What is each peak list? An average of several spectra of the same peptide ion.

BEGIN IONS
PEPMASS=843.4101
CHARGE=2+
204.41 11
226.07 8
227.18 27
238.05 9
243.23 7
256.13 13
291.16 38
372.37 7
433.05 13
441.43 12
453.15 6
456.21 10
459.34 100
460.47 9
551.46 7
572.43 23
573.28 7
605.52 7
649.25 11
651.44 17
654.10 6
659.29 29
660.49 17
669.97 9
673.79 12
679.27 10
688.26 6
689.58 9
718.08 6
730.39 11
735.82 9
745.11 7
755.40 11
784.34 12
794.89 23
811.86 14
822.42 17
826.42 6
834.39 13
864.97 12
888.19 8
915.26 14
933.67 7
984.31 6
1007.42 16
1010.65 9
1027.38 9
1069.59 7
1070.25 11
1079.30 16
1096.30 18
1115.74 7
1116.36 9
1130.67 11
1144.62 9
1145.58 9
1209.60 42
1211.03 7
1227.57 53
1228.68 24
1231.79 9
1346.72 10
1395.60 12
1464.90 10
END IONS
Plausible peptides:
* PELDSHGQYSLPASGK | 0.99
Chemical formula: C73H112N20O26; Calculated monoisotopic mass: 1684.8057 Da; Matched intensity: 57%; Cleavages seen: 11 of 15; Organism: Escherichia coli; Order not shown by the fragments: G7-Q8, P12-A13, S14-K16
Ions assigned: {"b2+": 227.18, "y3+": 291.16, "y5+": 459.34, "y5+ isotope": 460.47, "y6+": 572.43, "y6+ isotope": 573.28, "a6+": 651.44, "y7+": 659.29, "y13++": 673.79, "b6+": 679.27, "b7-H2O+": 718.08, "y14++": 730.39, "y15++": 794.89, "y8+": 822.42, "precursor-H2O++": 834.39, "y10+": 1007.42, "b9+": 1027.38, "y11+": 1144.62, "b11-H2O+": 1209.60, "b11+": 1227.57, "b11+ isotope": 1228.68, "y12+": 1231.79, "y13+": 1346.72, "b13+": 1395.60}

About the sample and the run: Biological source: Escherichia coli. Precursors were fragmented using HCD. MS2 resolution: low (0.5 m/z tolerance).